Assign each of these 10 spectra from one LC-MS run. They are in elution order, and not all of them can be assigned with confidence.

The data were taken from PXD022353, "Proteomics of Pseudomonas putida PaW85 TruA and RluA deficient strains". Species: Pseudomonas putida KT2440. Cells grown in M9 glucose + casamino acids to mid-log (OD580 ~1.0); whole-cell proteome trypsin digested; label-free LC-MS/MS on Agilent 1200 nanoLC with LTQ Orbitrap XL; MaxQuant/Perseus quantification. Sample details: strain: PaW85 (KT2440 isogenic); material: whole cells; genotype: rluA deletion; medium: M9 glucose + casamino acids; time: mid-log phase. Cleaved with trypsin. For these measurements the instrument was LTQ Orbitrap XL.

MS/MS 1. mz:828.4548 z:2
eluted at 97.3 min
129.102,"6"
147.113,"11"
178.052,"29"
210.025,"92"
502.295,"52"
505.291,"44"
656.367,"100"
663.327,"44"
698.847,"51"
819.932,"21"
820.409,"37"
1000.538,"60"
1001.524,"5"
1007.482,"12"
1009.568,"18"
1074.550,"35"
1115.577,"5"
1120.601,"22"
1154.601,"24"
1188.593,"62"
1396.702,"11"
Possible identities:
1. LRSALN(+0.98)GQVVDGGAGLK: 90%
Mods: deamidation on N6
Theoretical neutral mass: 1654.9002 Da
Bond coverage: 5 of 16
Source protein: DNA-directed RNA polymerase subunit beta (rpoB, Q88QP2)
Matched peaks:
129.102,"6" (y1-H2O)
147.113,"11" (y1)
178.052,"29" (none)
210.025,"92" (none)
502.295,"52" (y6)
505.291,"44" (none)
656.367,"100" (b6)
663.327,"44" (none)
698.847,"51" (b15++)
819.932,"21" (precursor-NH3++)
820.409,"37" (none)
1000.538,"60" (y11)
1001.524,"5" (none)
1007.482,"12" (none)
1009.568,"18" (none)
1074.550,"35" (none)
1115.577,"5" (y12)
1120.601,"22" (none)
1154.601,"24" (b11)
1188.593,"62" (none)
1396.702,"11" (b15)

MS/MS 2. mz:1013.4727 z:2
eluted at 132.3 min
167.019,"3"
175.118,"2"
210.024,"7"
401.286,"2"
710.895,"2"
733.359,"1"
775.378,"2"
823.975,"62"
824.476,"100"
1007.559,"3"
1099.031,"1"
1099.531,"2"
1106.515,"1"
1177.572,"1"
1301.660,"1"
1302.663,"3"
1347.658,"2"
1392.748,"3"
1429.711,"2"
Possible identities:
1. DEVAFDAVIHHGDSDQLR selected as M+2: 60%
2. other: 40%
Matched peaks:
167.019,"3" (none)
175.118,"2" (y1)
210.024,"7" (none)
401.286,"2" (none)
710.895,"2" (none)
733.359,"1" (y6)
775.378,"2" (none)
823.975,"62" (none)
824.476,"100" (none)
1007.559,"3" (none)
1099.031,"1" (none)
1099.531,"2" (none)
1106.515,"1" (none)
1177.572,"1" (y10)
1301.660,"1" (none)
1302.663,"3" (none)
1347.658,"2" (y12)
1392.748,"3" (none)
1429.711,"2" (none)

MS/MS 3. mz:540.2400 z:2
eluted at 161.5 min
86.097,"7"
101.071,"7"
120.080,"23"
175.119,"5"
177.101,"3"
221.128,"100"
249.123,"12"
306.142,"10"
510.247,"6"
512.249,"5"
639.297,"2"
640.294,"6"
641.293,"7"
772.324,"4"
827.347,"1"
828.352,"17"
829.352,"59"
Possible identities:
1. EFYEAYEK selected as M+1: 75%
2. other: 25%
Matched peaks:
86.097,"7" (none)
101.071,"7" (none)
120.080,"23" (imm. F)
175.119,"5" (none)
177.101,"3" (none)
221.128,"100" (none)
249.123,"12" (a2)
306.142,"10" (none)
510.247,"6" (y4)
512.249,"5" (none)
639.297,"2" (y5)
640.294,"6" (none)
641.293,"7" (none)
772.324,"4" (none)
827.347,"1" (none)
828.352,"17" (none)
829.352,"59" (none)

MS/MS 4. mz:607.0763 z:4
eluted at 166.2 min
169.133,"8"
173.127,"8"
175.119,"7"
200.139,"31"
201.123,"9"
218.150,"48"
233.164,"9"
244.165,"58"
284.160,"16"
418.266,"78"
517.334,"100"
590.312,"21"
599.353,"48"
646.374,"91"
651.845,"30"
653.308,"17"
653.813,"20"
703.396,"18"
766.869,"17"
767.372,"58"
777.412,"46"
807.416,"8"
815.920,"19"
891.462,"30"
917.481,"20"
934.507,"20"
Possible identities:
1. QTVHNLQLKQELTNMEVSLAK selected as M+1: 85%
2. other: 15%
Mods: none
Theoretical neutral mass: 2423.2842 Da
Bond coverage: 7 of 20
Source protein: Uncharacterized protein (PP_1961, Q88LH1)
Matched peaks:
169.133,"8" (none)
173.127,"8" (none)
175.119,"7" (none)
200.139,"31" (y2-H2O)
201.123,"9" (y2-NH3)
218.150,"48" (y2)
233.164,"9" (none)
244.165,"58" (none)
284.160,"16" (none)
418.266,"78" (y4)
517.334,"100" (y5)
590.312,"21" (none)
599.353,"48" (none)
646.374,"91" (y6)
651.845,"30" (b11-NH3++)
653.308,"17" (none)
653.813,"20" (none)
703.396,"18" (none)
766.869,"17" (none)
767.372,"58" (none)
777.412,"46" (y7)
807.416,"8" (none)
815.920,"19" (b14-NH3++)
891.462,"30" (y8)
917.481,"20" (b8-NH3)
934.507,"20" (b8)

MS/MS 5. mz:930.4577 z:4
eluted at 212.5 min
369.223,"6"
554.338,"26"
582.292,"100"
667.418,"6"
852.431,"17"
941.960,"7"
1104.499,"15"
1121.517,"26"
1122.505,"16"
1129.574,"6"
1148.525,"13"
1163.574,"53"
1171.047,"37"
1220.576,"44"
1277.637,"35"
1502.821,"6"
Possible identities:
1. HNLALGGSVENAIVVDEDGVLNEDGLRYEDEFVK selected as M+3: 60%
2. other: 40%
Matched peaks:
369.223,"6" (none)
554.338,"26" (none)
582.292,"100" (b12++)
667.418,"6" (none)
852.431,"17" (none)
941.960,"7" (y16++)
1104.499,"15" (none)
1121.517,"26" (y19++)
1122.505,"16" (none)
1129.574,"6" (none)
1148.525,"13" (none)
1163.574,"53" (b12)
1171.047,"37" (y20++)
1220.576,"44" (y21++)
1277.637,"35" (none)
1502.821,"6" (none)

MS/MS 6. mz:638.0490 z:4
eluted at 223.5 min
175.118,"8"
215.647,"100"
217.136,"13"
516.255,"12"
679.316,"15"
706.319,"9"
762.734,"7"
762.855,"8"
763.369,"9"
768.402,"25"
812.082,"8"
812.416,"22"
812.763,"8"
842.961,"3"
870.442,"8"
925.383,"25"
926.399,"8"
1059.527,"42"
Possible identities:
1. RFPDYMDVLEEAYAKADEETR selected as M+1: 90%
Mods: none
Theoretical neutral mass: 2547.1588 Da
Bond coverage: 6 of 20
Source protein: HDOD domain-containing protein (PP_5126, Q88CQ4)
Matched peaks:
175.118,"8" (y1)
215.647,"100" (none)
217.136,"13" (none)
516.255,"12" (b4)
679.316,"15" (b5)
706.319,"9" (y12++)
762.734,"7" (none)
762.855,"8" (y13++)
763.369,"9" (none)
768.402,"25" (none)
812.082,"8" (none)
812.416,"22" (none)
812.763,"8" (none)
842.961,"3" (none)
870.442,"8" (none)
925.383,"25" (b7)
926.399,"8" (none)
1059.527,"42" (none)

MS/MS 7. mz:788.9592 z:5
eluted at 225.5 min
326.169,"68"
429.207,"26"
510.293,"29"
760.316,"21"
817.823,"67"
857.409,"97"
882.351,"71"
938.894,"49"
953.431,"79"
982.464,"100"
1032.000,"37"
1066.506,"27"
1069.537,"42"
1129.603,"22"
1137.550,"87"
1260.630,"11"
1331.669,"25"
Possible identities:
1. KSPYSMDANLLHISYEGGVLEDTWTEHEEDMWR selected as M+2: 60%
2. other: 40%
Matched peaks:
326.169,"68" (none)
429.207,"26" (none)
510.293,"29" (none)
760.316,"21" (y11++)
817.823,"67" (y12++)
857.409,"97" (none)
882.351,"71" (y13++)
938.894,"49" (y14++)
953.431,"79" (none)
982.464,"100" (b18++)
1032.000,"37" (b19++)
1066.506,"27" (none)
1069.537,"42" (none)
1129.603,"22" (none)
1137.550,"87" (none)
1260.630,"11" (none)
1331.669,"25" (none)

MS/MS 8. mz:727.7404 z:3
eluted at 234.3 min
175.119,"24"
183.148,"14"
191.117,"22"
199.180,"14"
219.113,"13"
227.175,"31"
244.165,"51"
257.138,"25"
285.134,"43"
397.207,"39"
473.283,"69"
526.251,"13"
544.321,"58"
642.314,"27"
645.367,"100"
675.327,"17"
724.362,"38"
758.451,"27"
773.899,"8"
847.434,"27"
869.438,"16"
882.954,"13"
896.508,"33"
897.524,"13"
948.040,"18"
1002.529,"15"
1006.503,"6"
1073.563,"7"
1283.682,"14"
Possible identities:
1. LLLVEDNVPLADELTAGLQR selected as M+2: 90%
Mods: none
Theoretical neutral mass: 2178.1896 Da
Bond coverage: 9 of 19
Source protein: DNA-binding response regulator (PP_2347, Q88KE3)
Matched peaks:
175.119,"24" (y1)
183.148,"14" (none)
191.117,"22" (none)
199.180,"14" (a2)
219.113,"13" (none)
227.175,"31" (b2)
244.165,"51" (none)
257.138,"25" (none)
285.134,"43" (none)
397.207,"39" (int. PLAD)
473.283,"69" (y4)
526.251,"13" (int. PLADE)
544.321,"58" (y5)
642.314,"27" (none)
645.367,"100" (y6)
675.327,"17" (none)
724.362,"38" (none)
758.451,"27" (y7)
773.899,"8" (none)
847.434,"27" (none)
869.438,"16" (none)
882.954,"13" (none)
896.508,"33" (b8)
897.524,"13" (none)
948.040,"18" (none)
1002.529,"15" (y9)
1006.503,"6" (none)
1073.563,"7" (y10)
1283.682,"14" (none)

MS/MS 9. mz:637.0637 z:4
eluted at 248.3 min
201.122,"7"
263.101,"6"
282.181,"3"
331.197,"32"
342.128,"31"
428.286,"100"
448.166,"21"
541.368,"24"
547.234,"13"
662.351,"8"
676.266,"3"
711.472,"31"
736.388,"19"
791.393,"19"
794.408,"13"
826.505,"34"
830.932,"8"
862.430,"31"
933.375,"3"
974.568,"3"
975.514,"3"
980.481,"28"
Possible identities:
1. LISHDIDWPEDFTIAEC(+57.02)LLEK selected as M+1: 90%
Mods: carbamidomethylation on C17
Theoretical neutral mass: 2543.2254 Da
Bond coverage: 6 of 20
Source protein: Acylneuraminate cytidylyltransferase (PP_1790, Q88LY6)
Matched peaks:
201.122,"7" (none)
263.101,"6" (none)
282.181,"3" (none)
331.197,"32" (none)
342.128,"31" (int. PED)
428.286,"100" (none)
448.166,"21" (none)
541.368,"24" (none)
547.234,"13" (none)
662.351,"8" (y5)
676.266,"3" (none)
711.472,"31" (none)
736.388,"19" (none)
791.393,"19" (y6)
794.408,"13" (b7)
826.505,"34" (none)
830.932,"8" (none)
862.430,"31" (y7)
933.375,"3" (none)
974.568,"3" (none)
975.514,"3" (y8)
980.481,"28" (b8)

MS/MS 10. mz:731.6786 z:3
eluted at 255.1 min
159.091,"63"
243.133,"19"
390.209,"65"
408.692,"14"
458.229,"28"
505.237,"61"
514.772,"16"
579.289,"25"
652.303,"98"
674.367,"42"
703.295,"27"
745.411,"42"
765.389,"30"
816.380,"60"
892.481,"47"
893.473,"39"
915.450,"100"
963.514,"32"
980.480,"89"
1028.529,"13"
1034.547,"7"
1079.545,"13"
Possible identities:
1. EADEAGLQNWVSQLFN(+0.98)GASR: 90%
Mods: deamidation on N16
Theoretical neutral mass: 2192.0134 Da
Bond coverage: 6 of 19
Source protein: DUF4214 domain-containing protein (PP_1794, Q88LY2)
Matched peaks:
159.091,"63" (imm. W)
243.133,"19" (none)
390.209,"65" (y4)
408.692,"14" (none)
458.229,"28" (none)
505.237,"61" (y5)
514.772,"16" (none)
579.289,"25" (none)
652.303,"98" (y6)
674.367,"42" (none)
703.295,"27" (none)
745.411,"42" (none)
765.389,"30" (y7)
816.380,"60" (none)
892.481,"47" (none)
893.473,"39" (none)
915.450,"100" (none)
963.514,"32" (none)
980.480,"89" (y9)
1028.529,"13" (none)
1034.547,"7" (none)
1079.545,"13" (y10)